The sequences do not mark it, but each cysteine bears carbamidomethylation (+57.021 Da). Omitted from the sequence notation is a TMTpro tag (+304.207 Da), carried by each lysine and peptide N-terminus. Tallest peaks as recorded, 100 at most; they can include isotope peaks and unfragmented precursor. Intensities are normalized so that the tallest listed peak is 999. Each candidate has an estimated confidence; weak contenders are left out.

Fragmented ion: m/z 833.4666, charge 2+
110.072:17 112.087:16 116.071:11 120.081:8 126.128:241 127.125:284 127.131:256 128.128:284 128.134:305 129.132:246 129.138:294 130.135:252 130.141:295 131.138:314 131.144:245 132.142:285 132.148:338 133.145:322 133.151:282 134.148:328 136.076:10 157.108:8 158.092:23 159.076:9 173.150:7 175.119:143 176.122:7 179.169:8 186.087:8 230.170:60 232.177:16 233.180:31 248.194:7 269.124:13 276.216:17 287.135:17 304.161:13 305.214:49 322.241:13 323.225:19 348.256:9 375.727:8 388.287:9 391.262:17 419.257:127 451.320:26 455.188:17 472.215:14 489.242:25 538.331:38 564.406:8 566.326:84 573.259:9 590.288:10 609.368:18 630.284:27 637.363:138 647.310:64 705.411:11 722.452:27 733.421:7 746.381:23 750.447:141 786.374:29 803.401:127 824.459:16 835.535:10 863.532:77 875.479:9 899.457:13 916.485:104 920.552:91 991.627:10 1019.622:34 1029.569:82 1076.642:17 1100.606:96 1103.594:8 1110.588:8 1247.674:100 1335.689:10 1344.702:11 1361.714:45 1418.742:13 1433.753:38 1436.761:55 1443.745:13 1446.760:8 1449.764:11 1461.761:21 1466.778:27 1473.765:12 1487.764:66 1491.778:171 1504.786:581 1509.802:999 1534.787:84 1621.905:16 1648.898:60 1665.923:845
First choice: NFALLGVGTGQER
Confidence: 99%
Formula: C67[13C]7H121N19[15N]2O22
Calculated mass: 1664.9171 Da
Precursor error: +1.0 ppm
Matched intensity: 74%
Bonds covered: 11 of 12
Ions assigned: precursor = 1665.923, tag reporter = 132.148, tag reporter = 134.148, tag reporter = 133.145, tag reporter = 131.138, tag reporter = 128.134, tag reporter = 130.141, tag reporter = 129.138, tag reporter = 132.142, tag reporter = 127.125, tag reporter = 128.128, tag reporter = 133.151, tag reporter = 127.131, tag reporter = 130.135, tag reporter = 129.132, tag reporter = 131.144, tag reporter = 126.128, y(1) = 175.119, b(4) = 750.447, b(3) = 637.363, b(1) = 419.257, y(8) = 803.401, y(9) = 916.485, y(12) = 1247.674, y(11) = 1100.606, b(6) = 920.552, b(2) = 566.326, y(10) = 1029.569, b(5) = 863.532, y(6) = 647.310, whole tag = 305.214, a(2) = 538.331, b(7) = 1019.622, y(8)-NH3 = 786.374, a(4) = 722.452, y(6)-NH3 = 630.284, y(4) = 489.242, y(7) = 746.381, y(1)-NH3 = 158.092, a(3) = 609.368, y(2)-NH3 = 287.135, a(1) = 391.262, b(8) = 1076.642, precursor-H2O++ = 824.459, immonium R-NH3 = 112.087, y(4)-NH3 = 472.215, y(2) = 304.161, y(9)-NH3 = 899.457, a(7) = 991.627, y(5) = 590.288, a(5) = 835.535, y(5)-NH3 = 573.259, y(1)-H2O = 157.108, immonium F = 120.081, y(1) 13C = 176.122, b(4)-NH3 = 733.421

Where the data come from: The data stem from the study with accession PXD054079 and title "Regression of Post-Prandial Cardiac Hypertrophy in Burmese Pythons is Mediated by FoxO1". Source organism: Python bivittatus. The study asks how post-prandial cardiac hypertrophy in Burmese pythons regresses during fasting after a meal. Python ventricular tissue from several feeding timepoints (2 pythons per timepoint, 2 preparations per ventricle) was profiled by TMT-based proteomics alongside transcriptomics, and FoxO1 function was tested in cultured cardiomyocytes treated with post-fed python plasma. Sample conditions: material: heart ventricle tissue; mixed: pooled feeding timepoints (TMT multiplex). Digestion enzyme: trypsin. For these measurements the instrument was Q Exactive HF-X. Where isotope peaks gave a fragment's charge, it was converted to its singly charged m/z.